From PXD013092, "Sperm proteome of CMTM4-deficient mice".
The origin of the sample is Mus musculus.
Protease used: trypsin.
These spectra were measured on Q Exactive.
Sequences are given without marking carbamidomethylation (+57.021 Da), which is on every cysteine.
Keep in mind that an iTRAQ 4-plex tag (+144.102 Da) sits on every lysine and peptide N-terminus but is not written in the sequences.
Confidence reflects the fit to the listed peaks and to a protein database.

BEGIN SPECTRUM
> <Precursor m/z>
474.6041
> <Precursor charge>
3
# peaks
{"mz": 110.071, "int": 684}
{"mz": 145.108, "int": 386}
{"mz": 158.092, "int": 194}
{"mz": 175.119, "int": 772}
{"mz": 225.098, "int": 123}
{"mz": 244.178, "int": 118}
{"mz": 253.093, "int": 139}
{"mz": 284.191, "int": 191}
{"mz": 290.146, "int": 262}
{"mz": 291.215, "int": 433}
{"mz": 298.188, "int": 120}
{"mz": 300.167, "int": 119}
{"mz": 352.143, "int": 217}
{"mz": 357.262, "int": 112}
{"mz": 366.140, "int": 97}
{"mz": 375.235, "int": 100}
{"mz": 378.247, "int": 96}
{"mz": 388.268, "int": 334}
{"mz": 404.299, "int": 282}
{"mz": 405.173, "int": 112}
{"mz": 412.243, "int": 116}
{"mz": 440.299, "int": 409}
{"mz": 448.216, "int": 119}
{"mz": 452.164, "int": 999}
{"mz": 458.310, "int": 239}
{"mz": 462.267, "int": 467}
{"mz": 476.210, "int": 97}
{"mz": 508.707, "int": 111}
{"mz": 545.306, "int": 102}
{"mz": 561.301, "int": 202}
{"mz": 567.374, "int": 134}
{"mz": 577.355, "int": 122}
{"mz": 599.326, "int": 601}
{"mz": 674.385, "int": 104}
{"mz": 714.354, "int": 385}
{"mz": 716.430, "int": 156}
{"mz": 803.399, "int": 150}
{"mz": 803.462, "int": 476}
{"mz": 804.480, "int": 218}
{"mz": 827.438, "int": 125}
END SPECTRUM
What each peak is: 175.119 is y1 +R | 375.235 is y3 +LS | 462.267 is y4 +S | 599.326 is y5 +H | 300.167 is y5^2 | 714.354 is y6 +D | 827.438 is y7 +I | 244.178 is b1 +V | 357.262 is b2 +L | 458.310 is b3 +T | 298.188 is b4^2 +H | 412.243 is b6^2 +ID | 158.092 is y1-NH3 | 440.299 is b3-H2O | 577.355 is b4-H2O | 225.098 is int HS | 253.093 is int DH | 110.071 is immonium H | 145.108 is whole tag
Call: VLTHIDHSLSR - 0.99
Mods: only the fixed ones
Share of listed intensity explained: 52%
Source protein: Methionine--tRNA ligase, cytoplasmic (Mars1, Q68FL6)
Location: 120-130
Residues whose order the peaks leave open: L9-S10